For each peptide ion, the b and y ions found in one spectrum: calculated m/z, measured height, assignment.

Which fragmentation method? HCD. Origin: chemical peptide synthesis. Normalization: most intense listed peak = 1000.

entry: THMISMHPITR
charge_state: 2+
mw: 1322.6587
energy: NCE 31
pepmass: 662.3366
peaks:
(175.119,69) (y1)|(239.114,1000) (b2)|(276.167,35) (y2)|(312.185,15) (y5(2+))|(370.154,663) (b3)
(389.251,12) (y3)|(419.689,3) (b7(2+))|(421.221,23) (y7(2+))|(477.763,14) (y8(2+))|(483.238,81) (b4)
(486.303,302) (y4)|(543.283,58) (y9(2+))|(570.270,31) (b5)|(611.813,167) (y10(2+))|(623.362,179) (y5)
(701.311,27) (b6)|(754.403,135) (y6)|(838.370,29) (b7)|(841.435,601) (y7)|(935.423,7) (b8)
(954.519,646) (y8)|(1048.507,7) (b9)|(1085.559,922) (y9)|(1222.618,3) (y10)

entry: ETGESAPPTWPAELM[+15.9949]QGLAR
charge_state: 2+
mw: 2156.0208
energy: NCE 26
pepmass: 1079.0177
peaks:
(175.119,15) (y1)|(246.156,5) (y2)|(288.119,20) (b3)|(416.262,5) (y4)|(417.162,6) (b4)
(575.231,57) (b6)|(691.356,6) (y6)|(743.380,7) (y13(2+))|(791.906,1000) (y14(2+))|(804.440,9) (y7)
(827.424,40) (y15(2+))|(870.384,9) (b9)|(870.941,7) (y16(2+))|(933.482,6) (y8)|(1056.463,80) (b10)
(1101.572,263) (y10)|(1287.651,39) (y11)|(1485.752,38) (y13)|(1582.805,170) (y14)

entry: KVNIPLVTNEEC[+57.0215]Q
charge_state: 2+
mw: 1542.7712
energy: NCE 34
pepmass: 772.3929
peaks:
(147.076,1000) (y1)|(228.171,47) (b2)|(307.107,697) (y2)|(342.214,89) (b3)|(455.298,370) (b4)
(552.350,45) (b5)|(665.434,104) (b6)|(679.235,34) (y5)|(764.503,250) (b7)|(780.283,48) (y6)
(865.551,47) (b8)|(979.594,28) (b9)|(1089.488,99) (y9)|(1108.636,48) (b10)|(1237.679,64) (b11)